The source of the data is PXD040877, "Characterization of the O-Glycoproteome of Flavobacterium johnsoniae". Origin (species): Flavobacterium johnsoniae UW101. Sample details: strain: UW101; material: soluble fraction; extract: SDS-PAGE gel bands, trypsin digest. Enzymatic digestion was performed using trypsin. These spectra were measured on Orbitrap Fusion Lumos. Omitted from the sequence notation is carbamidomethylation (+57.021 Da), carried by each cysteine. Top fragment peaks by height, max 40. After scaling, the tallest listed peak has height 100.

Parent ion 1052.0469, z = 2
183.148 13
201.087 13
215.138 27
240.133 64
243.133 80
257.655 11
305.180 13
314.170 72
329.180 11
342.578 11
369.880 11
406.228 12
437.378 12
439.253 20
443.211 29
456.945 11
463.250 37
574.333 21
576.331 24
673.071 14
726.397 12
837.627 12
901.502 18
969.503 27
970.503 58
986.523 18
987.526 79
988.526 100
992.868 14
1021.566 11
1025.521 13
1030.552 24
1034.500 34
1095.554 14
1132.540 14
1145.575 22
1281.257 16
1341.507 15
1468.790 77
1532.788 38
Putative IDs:
- LEAEKPIIDEM(ox)NKLGTSAK (strong)
Matched intensity: 45%; Bond coverage: 8 of 18; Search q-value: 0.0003; From protein: Tetratricopeptide TPR_2 repeat protein (Fjoh_2585, A5FGQ1); Residues: 344-362; Species: Flavobacterium johnsoniae; Precursor neutral mass: 2102.079 Da
Ions assigned:
183.148 13 unknown
201.087 13 unknown
215.138 27 a2
240.133 64 unknown
243.133 80 b2
257.655 11 unknown
305.180 13 y3
314.170 72 b3
329.180 11 internal AEK
342.578 11 unknown
369.880 11 unknown
406.228 12 y4
437.378 12 unknown
439.253 20 internal PIID
443.211 29 b4
456.945 11 unknown
463.250 37 y5
574.333 21 unknown
576.331 24 y6
673.071 14 unknown
726.397 12 unknown
837.627 12 unknown
901.502 18 y9-CH4SO
969.503 27 unknown
970.503 58 unknown
986.523 18 unknown
987.526 79 unknown
988.526 100 unknown
992.868 14 unknown
1021.566 11 unknown
1025.521 13 unknown
1030.552 24 y10-CH4SO
1034.500 34 unknown
1095.554 14 unknown
1132.540 14 unknown
1145.575 22 y11-CH4SO
1281.257 16 unknown
1341.507 15 unknown
1468.790 77 y14-CH4SO
1532.788 38 y14